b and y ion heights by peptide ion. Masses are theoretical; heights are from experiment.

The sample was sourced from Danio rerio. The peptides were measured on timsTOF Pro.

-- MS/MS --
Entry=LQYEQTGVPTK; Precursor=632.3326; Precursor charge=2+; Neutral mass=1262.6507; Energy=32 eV
m/z | I % | assignment
242.150 | 27 | b2+
248.160 | 10 | y2+
345.213 | 100 | y3+
405.213 | 8 | b3+
444.282 | 5 | y4+
501.303 | 12 | y5+
534.256 | 7 | b4+
602.351 | 25 | y6+
662.314 | 9 | b5+
730.409 | 20 | y7+
763.362 | 2 | b6+
820.384 | 19 | b7+
859.452 | 19 | y8+
919.452 | 5 | b8+
1022.515 | 15 | y9+
1150.574 | 2 | y10+

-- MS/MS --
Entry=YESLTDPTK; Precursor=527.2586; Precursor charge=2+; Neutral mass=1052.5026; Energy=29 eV
m/z | I % | assignment
248.160 | 50 | y2+
293.113 | 79 | b2+
345.213 | 100 | y3+
380.145 | 63 | b3+
460.240 | 28 | y4+
493.229 | 34 | b4+
561.288 | 49 | y5+
594.277 | 43 | b5+
674.372 | 48 | y6+
709.304 | 8 | b6+
761.404 | 25 | y7+
890.447 | 29 | y8+

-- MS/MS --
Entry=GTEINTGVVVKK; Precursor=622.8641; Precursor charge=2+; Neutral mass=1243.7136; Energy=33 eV
m/z | I % | assignment
275.208 | 19 | y2+
288.119 | 91 | b3+
374.276 | 23 | y3+
401.203 | 21 | b4+
473.345 | 60 | y4+
515.246 | 19 | b5+
572.413 | 18 | y5+
616.294 | 4 | b6+
629.434 | 100 | y6+
673.315 | 7 | b7+
730.482 | 69 | y7+
772.384 | 14 | b8+
844.525 | 77 | y8+
871.452 | 19 | b9+
957.609 | 27 | y9+
970.520 | 9 | b10+
1086.652 | 4 | y10+